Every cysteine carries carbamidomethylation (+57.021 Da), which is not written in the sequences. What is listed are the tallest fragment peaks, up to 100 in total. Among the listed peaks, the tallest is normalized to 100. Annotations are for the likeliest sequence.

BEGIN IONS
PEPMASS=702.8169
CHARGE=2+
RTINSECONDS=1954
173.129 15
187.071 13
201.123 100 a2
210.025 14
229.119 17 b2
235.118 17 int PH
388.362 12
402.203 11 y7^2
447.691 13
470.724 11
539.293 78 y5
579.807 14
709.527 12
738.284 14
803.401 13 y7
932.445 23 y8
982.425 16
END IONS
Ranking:
  DLDEETYPHGTK, probability 90%
Theoretical neutral mass: 1403.6205 Da
Share of listed intensity explained: 66%
Backbone bonds with an ion: 4 of 11
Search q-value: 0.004
Protein match: Complement factor H-like (LOC106598656, A0ABM3EHC4)
Order not shown by the fragments: D1-L2, D3-E4, T6-Y7, P8-K12

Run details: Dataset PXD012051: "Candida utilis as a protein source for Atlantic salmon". This sample is of Salmo salar origin. The sample: material: blood plasma. Digestion was done with trypsin. Note that the instrument was Q Exactive.